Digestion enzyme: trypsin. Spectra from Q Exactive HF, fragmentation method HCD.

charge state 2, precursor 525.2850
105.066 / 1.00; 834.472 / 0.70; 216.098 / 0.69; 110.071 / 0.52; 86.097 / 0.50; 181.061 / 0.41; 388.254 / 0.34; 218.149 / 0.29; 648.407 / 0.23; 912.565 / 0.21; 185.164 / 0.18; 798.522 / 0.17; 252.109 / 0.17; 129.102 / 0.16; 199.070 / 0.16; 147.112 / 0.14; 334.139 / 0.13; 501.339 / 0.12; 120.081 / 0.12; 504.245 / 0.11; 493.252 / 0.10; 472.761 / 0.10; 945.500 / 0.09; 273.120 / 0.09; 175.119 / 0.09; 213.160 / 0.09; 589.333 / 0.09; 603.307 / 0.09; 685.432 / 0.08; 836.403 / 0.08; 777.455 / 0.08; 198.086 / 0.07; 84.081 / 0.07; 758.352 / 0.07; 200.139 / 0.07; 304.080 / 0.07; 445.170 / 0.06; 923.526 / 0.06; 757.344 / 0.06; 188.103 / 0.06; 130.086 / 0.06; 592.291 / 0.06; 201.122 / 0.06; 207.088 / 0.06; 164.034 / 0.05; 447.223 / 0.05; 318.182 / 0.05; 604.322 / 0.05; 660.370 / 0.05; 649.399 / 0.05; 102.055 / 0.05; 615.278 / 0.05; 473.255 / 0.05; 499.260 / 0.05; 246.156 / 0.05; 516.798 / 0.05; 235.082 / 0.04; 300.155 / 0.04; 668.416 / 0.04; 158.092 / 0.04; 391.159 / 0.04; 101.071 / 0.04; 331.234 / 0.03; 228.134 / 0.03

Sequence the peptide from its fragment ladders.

Neutral mass 1048.555 Da (precursor m/z 525.2850, 2+).

Stepping through the y ions from the C-terminus, beginning from water plus a proton (19.018):
y1 147.112: +128.094 = K
y2 218.149: +71.037 = A
y3 331.234: +113.085 = L/I
y4 388.254: +57.020 = G
y5 501.339: +113.085 = L/I
y6 648.407: +147.068 = F
y7 777.455: +129.048 = E
y8 834.472: +57.017 = G
Step from the last y ion to MH+: 215.09 = possibly N + T, or Q + S

From a start of one proton (1.007), the b ions read from the N-terminal end:
b2 216.098: +215.091 = possibly N + T, or Q + S
b3 273.120: +57.022 = G

Putting the steps together: <215.091>GEFLGLAK. This is not a full sequence. L is written for L/I.

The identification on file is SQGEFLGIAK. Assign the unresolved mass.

Gap 215.091 -> SQ (215.091)
Its calculated mass is 1048.555 Da, and the precursor gives 1048.555.

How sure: near certain
Peak labels:
- y1, 147.112
- y2, 218.149
- y3, 331.234
- y4, 388.254
- y5, 501.339
- y6, 648.407
- y7, 777.455
- y8, 834.472
- b2, 216.098
- b3, 273.120
- y1-H2O, 129.102
- y1-NH3, 130.086
- y2-H2O, 200.139
- y2-NH3, 201.122
- y9-NH3, 945.500
- y9-H2O++, 472.761
- y9-NH3++, 473.255
- b2-H2O, 198.086
- b2-NH3, 199.070
- a2, 188.103
- internal-FLG, 318.182
- internal-GEF, 334.139
- internal-GEFL, 447.223
- K-NH3 immonium, 84.081
- L/I immonium, 86.097
- Q immonium, 101.071
- E immonium, 102.055
- F immonium, 120.081